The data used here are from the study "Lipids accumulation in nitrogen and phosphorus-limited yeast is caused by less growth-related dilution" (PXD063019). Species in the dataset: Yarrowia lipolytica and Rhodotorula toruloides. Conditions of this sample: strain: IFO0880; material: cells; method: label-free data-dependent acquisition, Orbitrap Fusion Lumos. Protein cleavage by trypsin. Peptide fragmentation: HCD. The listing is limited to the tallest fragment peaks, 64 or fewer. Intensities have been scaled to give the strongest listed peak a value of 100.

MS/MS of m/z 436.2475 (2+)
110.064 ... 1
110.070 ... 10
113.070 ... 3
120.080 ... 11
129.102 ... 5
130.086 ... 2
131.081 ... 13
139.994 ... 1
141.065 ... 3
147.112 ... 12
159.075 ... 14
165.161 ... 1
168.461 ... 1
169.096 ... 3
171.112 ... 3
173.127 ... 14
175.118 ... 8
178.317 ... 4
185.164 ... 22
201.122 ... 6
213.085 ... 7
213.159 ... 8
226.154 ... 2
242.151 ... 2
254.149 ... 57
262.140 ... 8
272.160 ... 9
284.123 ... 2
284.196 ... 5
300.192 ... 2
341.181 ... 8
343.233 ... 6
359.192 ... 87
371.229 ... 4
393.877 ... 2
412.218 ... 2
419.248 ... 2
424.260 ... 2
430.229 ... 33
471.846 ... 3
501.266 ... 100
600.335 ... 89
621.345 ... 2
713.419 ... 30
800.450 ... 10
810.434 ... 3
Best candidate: ASLVAAPDK, 0.99
Modified residues: none
Elemental formula: C38H66N10O13
Intensity explained: 91%
Bonds covered: 8 of 8
Order not fixed by the main ion series: none
Fragment annotation: 147.11 y1 +K, 262.14 y2 +D, 359.19 y3 +P, 430.23 y4 +A, 501.27 y5 +A, 600.34 y6 +V, 713.42 y7 +L, 800.45 y8 +S, 159.08 b2 +AS, 272.16 b3 +L, 371.23 b4 +V, 129.10 y1-H2O, 130.09 y1-NH3, 341.18 y3-H2O, 412.22 y4-H2O, 141.07 b2-H2O, 254.15 b3-H2O, 131.08 a2, 343.23 a4, 169.10 internal AP, 171.11 internal VA, 173.13 internal SL-CO, 185.16 internal LV-CO, 201.12 internal SL, 213.09 internal PD, 213.16 internal LV, 242.15 internal VAA, 284.12 internal APD, 284.20 internal LVA, 300.19 internal SLV